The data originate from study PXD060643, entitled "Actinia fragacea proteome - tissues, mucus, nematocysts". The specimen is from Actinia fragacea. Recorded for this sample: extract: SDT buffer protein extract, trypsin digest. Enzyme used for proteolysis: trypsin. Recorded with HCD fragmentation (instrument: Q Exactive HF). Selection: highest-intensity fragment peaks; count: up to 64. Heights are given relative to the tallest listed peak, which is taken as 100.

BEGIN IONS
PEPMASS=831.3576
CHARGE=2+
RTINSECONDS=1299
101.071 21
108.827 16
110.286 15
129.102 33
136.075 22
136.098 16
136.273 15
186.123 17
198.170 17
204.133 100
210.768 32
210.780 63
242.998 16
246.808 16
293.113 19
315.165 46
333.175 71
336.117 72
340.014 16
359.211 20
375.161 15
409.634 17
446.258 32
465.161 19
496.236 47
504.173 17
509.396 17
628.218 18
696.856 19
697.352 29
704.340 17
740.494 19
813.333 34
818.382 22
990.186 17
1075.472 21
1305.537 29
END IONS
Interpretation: IDQDDEQNEELEGK - 99%
PTMs: none | Elemental formula: C66H104N18O32 | Theoretical neutral mass: 1660.7064 Da | Mass error: -3.5 ppm | Explained intensity: 38% | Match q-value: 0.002 | From protein: Pumilio homolog 2-like (LOC116301530, A0A6P8IIG6) | Residues: 90-103 | Order taken from the database: I1-Q3, D4-Q7, G13-K14
Fragment assignments: y2 +GK (204.133), y3 +E (333.175), y4 +L (446.258), y6 +EE (704.340), y7 +N (818.382), y11 (1305.537), y1-H2O (129.102), y2-H2O (186.123), y3-H2O (315.165), immonium Q (101.071)